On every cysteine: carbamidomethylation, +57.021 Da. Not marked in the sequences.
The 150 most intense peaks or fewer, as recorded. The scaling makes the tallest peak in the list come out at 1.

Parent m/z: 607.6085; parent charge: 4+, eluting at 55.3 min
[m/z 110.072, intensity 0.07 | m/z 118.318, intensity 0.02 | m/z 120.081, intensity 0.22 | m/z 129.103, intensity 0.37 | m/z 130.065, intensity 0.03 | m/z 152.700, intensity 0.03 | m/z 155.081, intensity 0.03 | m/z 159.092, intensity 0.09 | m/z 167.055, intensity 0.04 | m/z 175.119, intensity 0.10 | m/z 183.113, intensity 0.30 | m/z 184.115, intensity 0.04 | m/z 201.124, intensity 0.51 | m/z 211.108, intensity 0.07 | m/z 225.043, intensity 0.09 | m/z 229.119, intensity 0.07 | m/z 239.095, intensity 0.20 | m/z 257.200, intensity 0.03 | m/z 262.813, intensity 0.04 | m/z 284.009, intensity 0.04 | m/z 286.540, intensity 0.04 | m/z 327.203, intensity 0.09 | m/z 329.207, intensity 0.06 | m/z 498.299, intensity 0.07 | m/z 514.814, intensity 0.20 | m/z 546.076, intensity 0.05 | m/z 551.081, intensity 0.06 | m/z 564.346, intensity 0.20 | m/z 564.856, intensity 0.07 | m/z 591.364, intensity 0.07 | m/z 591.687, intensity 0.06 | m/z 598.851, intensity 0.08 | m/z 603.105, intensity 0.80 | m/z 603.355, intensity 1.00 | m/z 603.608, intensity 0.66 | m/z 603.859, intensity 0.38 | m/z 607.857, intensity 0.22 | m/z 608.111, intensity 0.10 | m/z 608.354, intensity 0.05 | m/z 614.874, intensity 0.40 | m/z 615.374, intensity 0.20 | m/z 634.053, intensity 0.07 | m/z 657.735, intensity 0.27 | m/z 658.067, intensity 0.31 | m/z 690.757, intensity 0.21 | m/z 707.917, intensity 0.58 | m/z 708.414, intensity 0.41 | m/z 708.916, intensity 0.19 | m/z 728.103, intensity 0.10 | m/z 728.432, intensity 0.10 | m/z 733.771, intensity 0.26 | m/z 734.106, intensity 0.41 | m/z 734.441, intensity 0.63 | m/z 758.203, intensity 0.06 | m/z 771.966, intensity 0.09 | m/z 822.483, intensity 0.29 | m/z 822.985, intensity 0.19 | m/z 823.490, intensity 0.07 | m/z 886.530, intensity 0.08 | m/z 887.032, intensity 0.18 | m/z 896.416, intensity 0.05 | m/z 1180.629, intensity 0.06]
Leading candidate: EVEVAKKTKWTVGVVRESIIR
Estimated confidence: confident, 99%
Could also be: none
Modified residues: none; Chemical formula: C109H187N31O31; Theoretical neutral mass: 2426.4009 Da; Error: +1.6 ppm; Explained intensity: 75%; Protein: E3 ubiquitin-protein ligase TRIM69 (TRIM69, Q86WT6); Position in protein: 381-401; Protein's organism: Homo sapiens; Neutral mass: 2426.405 Da
Peak annotations:
175.119 → y1+
514.814 → y9++
564.346 → y10++
614.874 → y11++
707.917 → y12++
771.966 → y13++
822.483 → y14++
886.530 → y15++
591.364 → y15+++
634.053 → y16+++
657.735 → y17+++
690.757 → y18+++
733.771 → y19+++
229.119 → b2+
211.108 → b2-H2O+
498.299 → b9-H2O++
201.124 → a2+
603.105 → precursor-H2O++++
603.355 → precursor-NH3++++
257.200 → int KK
159.092 → imm(W)
603.608 → precursor-NH3++++ isotope
603.859 → precursor-NH3++++ 2nd isotope
615.374 → y11++ isotope
658.067 → y17+++ isotope
708.414 → y12++ isotope
708.916 → y12++ 2nd isotope
734.106 → y19+++ isotope
734.441 → y19+++ 2nd isotope
822.985 → y14++ isotope
823.490 → y14++ 2nd isotope

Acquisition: The biological material was derived from Homo sapiens. Fragmentation = HCD.